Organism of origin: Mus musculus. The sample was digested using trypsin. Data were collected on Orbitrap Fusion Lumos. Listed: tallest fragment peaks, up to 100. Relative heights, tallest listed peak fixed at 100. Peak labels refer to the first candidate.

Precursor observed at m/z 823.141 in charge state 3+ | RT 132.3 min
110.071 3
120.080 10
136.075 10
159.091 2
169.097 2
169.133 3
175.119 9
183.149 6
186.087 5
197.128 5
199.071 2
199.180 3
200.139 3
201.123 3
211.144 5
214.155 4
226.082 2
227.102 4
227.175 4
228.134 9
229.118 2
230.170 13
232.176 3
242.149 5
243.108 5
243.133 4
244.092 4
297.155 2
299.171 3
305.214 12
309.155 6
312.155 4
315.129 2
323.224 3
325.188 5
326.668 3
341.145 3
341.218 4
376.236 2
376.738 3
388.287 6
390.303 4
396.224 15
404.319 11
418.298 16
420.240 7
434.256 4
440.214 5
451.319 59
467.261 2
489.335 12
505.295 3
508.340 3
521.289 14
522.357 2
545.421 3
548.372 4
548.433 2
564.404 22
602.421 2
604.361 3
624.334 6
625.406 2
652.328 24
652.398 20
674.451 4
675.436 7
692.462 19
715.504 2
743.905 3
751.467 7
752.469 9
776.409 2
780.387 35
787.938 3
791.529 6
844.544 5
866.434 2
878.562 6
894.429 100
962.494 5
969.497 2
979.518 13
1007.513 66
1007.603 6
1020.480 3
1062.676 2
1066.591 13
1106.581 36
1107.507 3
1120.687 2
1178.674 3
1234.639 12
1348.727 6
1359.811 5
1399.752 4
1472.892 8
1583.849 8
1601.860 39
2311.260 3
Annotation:
ion	m/z
y1+	451.32
y2+	564.40
y3+	692.46
y4+	791.53
y5+	878.56
y6+	1007.60
y7+	1120.69
b1+	420.24
b2+	521.29
b3+	652.33
b4+	780.39
b5+	894.43
b6+	1007.51
b7+	1106.58
b8+	1234.64
y3-H2O+	674.45
y3-NH3+	675.44
a3+	624.33
a5+	866.43
a6+	979.52
IL-CO internal	199.18
NI-CO internal	200.14
QI-CO internal	214.16
IL internal	227.18
NI internal	228.13
QI internal	242.15
QN internal	243.11
LE internal	243.13
IVQ internal	341.22
whole tag	305.21
Sequence: [TMTpro]-DTMQNIVQILESVQLK[TMTpro]
Posterior probability: 99%
Other candidates: none
Molecular formula: C96[13C]14H189N23[15N]4O33S
Calculated mass: 2466.4013 Da
Protein match: Myb/SANT-like DNA-binding domain-containing protein 2 (Msantd2, Q6NZR2)
Organism: Mus musculus
Residues the ladder does not order: none